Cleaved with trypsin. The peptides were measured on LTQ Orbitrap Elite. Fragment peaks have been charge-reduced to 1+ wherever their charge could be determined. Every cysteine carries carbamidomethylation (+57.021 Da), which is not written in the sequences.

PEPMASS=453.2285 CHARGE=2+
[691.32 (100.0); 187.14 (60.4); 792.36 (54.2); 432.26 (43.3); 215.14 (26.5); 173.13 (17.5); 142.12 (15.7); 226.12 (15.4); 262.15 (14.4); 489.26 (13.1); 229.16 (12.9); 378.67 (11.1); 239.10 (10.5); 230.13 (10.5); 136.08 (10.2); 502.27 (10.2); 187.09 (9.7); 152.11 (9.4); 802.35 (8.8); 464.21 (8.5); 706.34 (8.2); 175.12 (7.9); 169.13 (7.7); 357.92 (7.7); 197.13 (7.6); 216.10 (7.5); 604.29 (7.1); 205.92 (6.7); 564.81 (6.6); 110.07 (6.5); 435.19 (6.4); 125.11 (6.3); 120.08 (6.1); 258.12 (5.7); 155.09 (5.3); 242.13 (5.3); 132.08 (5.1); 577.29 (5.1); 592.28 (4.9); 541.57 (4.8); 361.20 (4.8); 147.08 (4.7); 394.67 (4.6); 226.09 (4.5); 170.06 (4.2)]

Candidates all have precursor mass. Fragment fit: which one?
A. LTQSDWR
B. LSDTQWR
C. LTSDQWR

C fits best.

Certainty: 99%
Interpreted peaks:
* 175.12 = y1
* 187.14 = a2
* 197.13 = b2-18
* 215.14 = b2
* 361.20 = y2
* 489.26 = y3
* 604.29 = y4
* 691.32 = y5
* 792.36 = y6